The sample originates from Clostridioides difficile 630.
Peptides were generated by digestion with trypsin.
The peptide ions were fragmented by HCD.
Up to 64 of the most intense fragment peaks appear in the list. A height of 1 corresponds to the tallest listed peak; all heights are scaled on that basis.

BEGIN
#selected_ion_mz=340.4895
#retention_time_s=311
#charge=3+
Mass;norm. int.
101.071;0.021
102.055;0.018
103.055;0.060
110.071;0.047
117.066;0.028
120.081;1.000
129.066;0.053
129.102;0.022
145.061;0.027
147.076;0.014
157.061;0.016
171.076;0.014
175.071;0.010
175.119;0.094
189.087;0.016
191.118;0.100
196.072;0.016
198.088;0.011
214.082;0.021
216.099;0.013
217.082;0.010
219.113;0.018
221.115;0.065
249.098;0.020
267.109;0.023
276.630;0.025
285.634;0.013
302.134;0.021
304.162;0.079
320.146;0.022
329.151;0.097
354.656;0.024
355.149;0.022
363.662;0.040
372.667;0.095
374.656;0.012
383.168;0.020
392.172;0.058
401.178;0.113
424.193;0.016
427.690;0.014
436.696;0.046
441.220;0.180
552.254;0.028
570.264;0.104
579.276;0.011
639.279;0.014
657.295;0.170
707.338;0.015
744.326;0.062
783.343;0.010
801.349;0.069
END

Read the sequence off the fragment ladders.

The 3+ precursor at m/z 340.4895 corresponds to a neutral mass of 1018.447 Da.

Reading the y ions from the C-terminus, with water plus a proton (19.018) as the start:
y1 175.119: +156.101 = R
y2 304.162: +129.043 = E
y3 441.220: +137.058 = H
y4 570.264: +129.044 = E
y5 657.295: +87.031 = S
y6 744.326: +87.031 = S
y7 801.349: +57.023 = G
The last y ion falls 218.10 short of MH+, which corresponds to tentatively A + F, order unknown

Putting the steps together: [gap 218.10]GSSEHER. This is not a full sequence.

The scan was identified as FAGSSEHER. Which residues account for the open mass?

218.10: FA, 218.106 by calculation
Its calculated mass is 1018.447 Da, and the precursor gives 1018.447.

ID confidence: 0.99
Peak labels:
101.071	internal AG-CO
102.055	E immonium
110.071	H immonium
117.066	internal GS-CO
120.081	F immonium
129.066	internal AG
145.061	internal GS
147.076	internal SS-CO
157.061	internal SS-H2O
175.071	internal SS
175.119	y1
189.087	internal SE-CO
191.118	a2
198.088	internal AGS-H2O
216.099	internal AGS
217.082	internal SE
219.113	b2
221.115	y3^2+
249.098	internal EH-H2O
267.109	internal EH
276.630	y4-H2O^2+
285.634	y4^2+
304.162	y2
320.146	y5-H2O^2+
329.151	y5^2+
363.662	y6-H2O^2+
372.667	y6^2+
392.172	y7-H2O^2+
401.178	y7^2+
424.193	y3-NH3
427.690	y8-H2O^2+
436.696	y8^2+
441.220	y3
552.254	y4-H2O
570.264	y4
639.279	y5-H2O
657.295	y5
744.326	y6
783.343	y7-H2O
801.349	y7